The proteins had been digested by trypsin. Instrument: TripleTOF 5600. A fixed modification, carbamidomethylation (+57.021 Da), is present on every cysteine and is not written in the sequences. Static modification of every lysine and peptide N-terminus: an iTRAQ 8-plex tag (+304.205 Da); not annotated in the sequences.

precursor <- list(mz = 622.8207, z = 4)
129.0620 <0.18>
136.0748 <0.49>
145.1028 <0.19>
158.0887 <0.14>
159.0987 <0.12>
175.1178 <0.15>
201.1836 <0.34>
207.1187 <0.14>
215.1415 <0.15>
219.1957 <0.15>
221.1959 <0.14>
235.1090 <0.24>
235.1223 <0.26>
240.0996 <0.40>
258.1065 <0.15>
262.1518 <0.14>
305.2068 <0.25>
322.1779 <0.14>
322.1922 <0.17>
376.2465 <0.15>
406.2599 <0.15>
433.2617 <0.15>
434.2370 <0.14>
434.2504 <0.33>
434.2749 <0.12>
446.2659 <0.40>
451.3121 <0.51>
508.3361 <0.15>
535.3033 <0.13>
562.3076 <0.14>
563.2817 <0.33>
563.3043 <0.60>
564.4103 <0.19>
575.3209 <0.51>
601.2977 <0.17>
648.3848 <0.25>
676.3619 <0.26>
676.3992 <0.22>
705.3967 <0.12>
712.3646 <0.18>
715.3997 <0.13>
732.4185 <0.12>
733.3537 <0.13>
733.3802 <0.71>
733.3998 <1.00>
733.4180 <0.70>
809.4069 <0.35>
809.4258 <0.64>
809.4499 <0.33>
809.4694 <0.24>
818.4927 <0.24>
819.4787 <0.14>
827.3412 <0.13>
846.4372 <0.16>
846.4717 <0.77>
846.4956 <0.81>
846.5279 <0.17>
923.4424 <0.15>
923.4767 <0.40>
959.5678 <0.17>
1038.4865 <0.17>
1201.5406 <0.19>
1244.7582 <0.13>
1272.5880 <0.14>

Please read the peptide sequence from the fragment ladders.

In neutral form, the 4+ precursor at m/z 622.8207 has a mass of 2487.254 Da.

y series, read from the C-terminus, starting from water plus a proton (19.018):
y1 175.1178: +156.1000 = R
y2 262.1518: +87.0340 = S
y4 446.2659: +184.1141 = tentatively A + L/I, order unknown
y5 575.3209: +129.0550 = E
y6 712.3646: +137.0437 = H
y7 809.4258: +97.0612 = P
y8 923.4767: +114.0509 = N
y9 1038.4865: +115.0098 = D
y10 1201.5406: +163.0541 = Y
y11 1272.5880: +71.0474 = A
Intact peptide (MH+) less the final y ion: 1215.67 = residues left unassigned

Start at 1.007 (a proton) and follow the b series from the N-terminus:
b1 434.2504: +433.2431 = E with the terminal +304.21
b2 563.3043: +129.0539 = E
b4 733.3998: +170.0955 = tentatively A + V, or G + L/I, order unknown
b5 846.4956: +113.0958 = L/I
b6 959.5678: +113.0722 = L/I

b 959.5678 plus y 1272.5880 differs from the neutral mass plus two protons by 257.11 = tentatively A + W, or E + Q, order unknown

Together the steps give EE{170.0955}LL{257.11}AYDNPHE{184.1141}SR, with each open stretch written as its mass. L = Leu or Ile.

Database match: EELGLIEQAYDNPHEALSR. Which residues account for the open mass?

LG accounts for the 170.0955 gap (calc. 170.106).
EQ accounts for the 257.11 gap (calc. 257.101).
AL accounts for the 184.1141 gap (calc. 184.121).
Peptide mass: 2487.255 Da (calculated).

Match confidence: secure, 99%
Peaks accounted for: 136.0748: imm Y, 175.1178: y1, 258.1065: internal-EQ, 262.1518: y2, 406.2599: a1, 434.2504: b1, 446.2659: y4, 535.3033: a2, 563.3043: b2, 575.3209: y5, 648.3848: a3, 712.3646: y6, 715.3997: b4-H2O, 733.3998: b4, 809.4258: y7, 818.4927: a5, 846.4956: b5, 923.4767: y8, 959.5678: b6, 1038.4865: y9, 1201.5406: y10, 1272.5880: y11